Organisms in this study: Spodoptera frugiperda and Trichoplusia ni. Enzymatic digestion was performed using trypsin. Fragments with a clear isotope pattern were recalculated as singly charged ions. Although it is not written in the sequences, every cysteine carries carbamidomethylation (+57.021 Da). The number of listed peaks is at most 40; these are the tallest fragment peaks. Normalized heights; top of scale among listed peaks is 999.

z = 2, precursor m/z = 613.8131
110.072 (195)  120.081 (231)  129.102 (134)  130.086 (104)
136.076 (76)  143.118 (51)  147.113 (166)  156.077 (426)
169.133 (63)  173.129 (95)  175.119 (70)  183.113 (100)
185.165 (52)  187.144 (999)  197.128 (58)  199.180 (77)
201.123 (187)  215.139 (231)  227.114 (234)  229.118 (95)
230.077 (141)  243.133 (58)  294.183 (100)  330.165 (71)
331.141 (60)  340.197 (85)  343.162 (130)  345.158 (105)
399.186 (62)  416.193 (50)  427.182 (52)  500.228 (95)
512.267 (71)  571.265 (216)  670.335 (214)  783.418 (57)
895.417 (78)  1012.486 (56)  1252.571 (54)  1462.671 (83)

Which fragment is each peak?
156.077: y1+
227.114: y2+
340.197: y3+
500.228: y4+
571.265: y5+
670.335: y6+
783.418: y7+
1012.486: y9+
215.139: b2+
330.165: b3+
197.128: b2-H2O+
427.182: b4-NH3+
187.144: a2+
201.123: int(LD-CO)
229.118: int(LD)
230.077: int(DN)
331.141: int(VAC)
343.162: int(LDN)
345.158: int(ACL)
416.193: int(ACLA)
110.072: immonium H

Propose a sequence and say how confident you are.
TLDNLVACLAH
Match probability: 0.99